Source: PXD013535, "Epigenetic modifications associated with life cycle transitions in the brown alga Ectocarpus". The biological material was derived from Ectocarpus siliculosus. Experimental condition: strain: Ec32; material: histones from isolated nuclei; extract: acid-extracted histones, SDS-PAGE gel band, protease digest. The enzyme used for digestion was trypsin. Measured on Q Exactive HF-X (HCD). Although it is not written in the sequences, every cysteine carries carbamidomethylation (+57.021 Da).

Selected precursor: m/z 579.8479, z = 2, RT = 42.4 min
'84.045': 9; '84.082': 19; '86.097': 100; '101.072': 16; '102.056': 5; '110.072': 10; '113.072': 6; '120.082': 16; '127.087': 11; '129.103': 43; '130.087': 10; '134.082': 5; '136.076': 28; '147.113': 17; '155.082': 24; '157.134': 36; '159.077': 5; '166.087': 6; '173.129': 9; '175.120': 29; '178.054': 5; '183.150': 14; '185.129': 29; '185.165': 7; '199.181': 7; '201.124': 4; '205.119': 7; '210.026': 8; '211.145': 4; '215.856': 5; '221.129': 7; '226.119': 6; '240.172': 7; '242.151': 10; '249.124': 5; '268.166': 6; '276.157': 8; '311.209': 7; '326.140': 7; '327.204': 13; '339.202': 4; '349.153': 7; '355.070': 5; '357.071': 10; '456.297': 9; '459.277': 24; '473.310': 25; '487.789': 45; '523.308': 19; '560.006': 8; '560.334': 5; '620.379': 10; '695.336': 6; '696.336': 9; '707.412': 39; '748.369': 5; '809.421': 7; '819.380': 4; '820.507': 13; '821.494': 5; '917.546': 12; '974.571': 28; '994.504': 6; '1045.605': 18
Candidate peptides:
#1 IAGPISFPTKK (prob. 99%)
Mods: none | Elemental formula: C55H91N13O14 | Theoretical neutral mass: 1157.6808 Da | Precursor mass error: +0.3 ppm | Matched intensity: 68% | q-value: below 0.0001 | Protein match: Small ribosomal subunit protein uS10c (rps10, D1J724) | Protein positions: 38-48 | Organism: Ectocarpus siliculosus | Neutral mass: 1157.681 Da | Residues the ladder does not order: P8-K10
Matched peaks: 147.113 is y1; 473.310 is y4; 620.379 is y5; 707.412 is y6; 917.546 is y8; 459.277 is y8^2+; 974.571 is y9; 487.789 is y9^2+; 1045.605 is y10; 523.308 is y10^2+; 185.129 is b2; 242.151 is b3; 339.202 is b4; 129.103 is y1-H2O; 130.087 is y1-NH3; 157.134 is a2; 311.209 is a4; 127.087 is internal GP-CO; 155.082 is internal GP; 173.129 is internal IS-CO; 183.150 is internal PI-CO; 201.124 is internal IS; 211.145 is internal PI; 226.119 is internal AGP; 268.166 is internal GPI; 327.204 is internal PTK; 84.082 is imm K-NH3; 86.097 is imm L/I; 120.082 is imm F